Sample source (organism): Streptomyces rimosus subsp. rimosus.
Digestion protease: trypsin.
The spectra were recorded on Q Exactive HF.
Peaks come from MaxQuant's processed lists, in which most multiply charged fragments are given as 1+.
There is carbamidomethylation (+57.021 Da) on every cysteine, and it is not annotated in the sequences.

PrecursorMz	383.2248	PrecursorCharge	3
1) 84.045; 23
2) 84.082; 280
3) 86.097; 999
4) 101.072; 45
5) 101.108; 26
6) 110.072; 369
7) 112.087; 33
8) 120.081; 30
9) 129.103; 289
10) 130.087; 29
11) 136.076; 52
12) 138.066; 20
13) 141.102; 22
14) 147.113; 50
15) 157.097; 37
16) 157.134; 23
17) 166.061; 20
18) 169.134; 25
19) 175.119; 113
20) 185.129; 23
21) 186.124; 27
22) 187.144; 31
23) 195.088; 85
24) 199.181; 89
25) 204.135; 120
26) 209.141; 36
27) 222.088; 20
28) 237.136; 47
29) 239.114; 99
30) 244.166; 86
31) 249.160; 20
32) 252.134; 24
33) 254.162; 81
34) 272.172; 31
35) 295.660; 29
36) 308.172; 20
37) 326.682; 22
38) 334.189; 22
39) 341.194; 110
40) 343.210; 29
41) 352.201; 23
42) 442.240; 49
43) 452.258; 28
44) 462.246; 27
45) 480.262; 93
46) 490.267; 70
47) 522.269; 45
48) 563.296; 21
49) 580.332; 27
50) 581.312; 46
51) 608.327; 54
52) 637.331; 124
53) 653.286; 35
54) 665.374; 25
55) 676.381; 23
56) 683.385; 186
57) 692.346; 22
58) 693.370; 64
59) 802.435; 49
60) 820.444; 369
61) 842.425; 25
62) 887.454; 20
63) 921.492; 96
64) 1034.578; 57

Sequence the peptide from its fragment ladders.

Taking the precursor at m/z 383.2248 with its charge of 3+, we get a neutral mass of 1146.653 Da.

From a start of water plus a proton (19.018), the y ions read from the C-terminal end:
y1 147.113: +128.095 = K
y2 204.135: +57.022 = G
y3 341.194: +137.059 = H
y ion 683.385: +342.191 = a mass that would fit R + W
y ion 820.444: +137.059 = H
y ion 921.492: +101.048 = T
y ion 1034.578: +113.086 = L/I
The whole peptide (MH+) lies 113.08 above the last y ion, matching L/I

Combined: LLTH{342.191}HGK. These steps give only the mass of each gap. L = Leu or Ile.

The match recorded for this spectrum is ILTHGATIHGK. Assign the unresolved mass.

342.191: GATI, 342.190 by calculation
Its calculated mass is 1146.651 Da, and the precursor gives 1146.653.

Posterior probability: 99%
Annotation: 84.082 [Imm-K-17] | 86.097 [Imm-L/I] | 101.108 [Imm-K] | 110.072 [Imm-H] | 129.103 [y1-18] | 130.087 [y1-17] | 147.113 [y1] | 186.124 [y2-18] | 195.088 [HG internal] | 199.181 [a2] | 204.135 [y2] | 239.114 [TH internal] | 308.172 [IHG internal] | 334.189 [LTH-18 internal] | 341.194 [y3] | 352.201 [LTH internal] | 665.374 [y7-18] | 676.381 [b7-18] | 683.385 [y7] | 802.435 [y8-18] | 820.444 [y8] | 921.492 [y9] | 1034.578 [y10]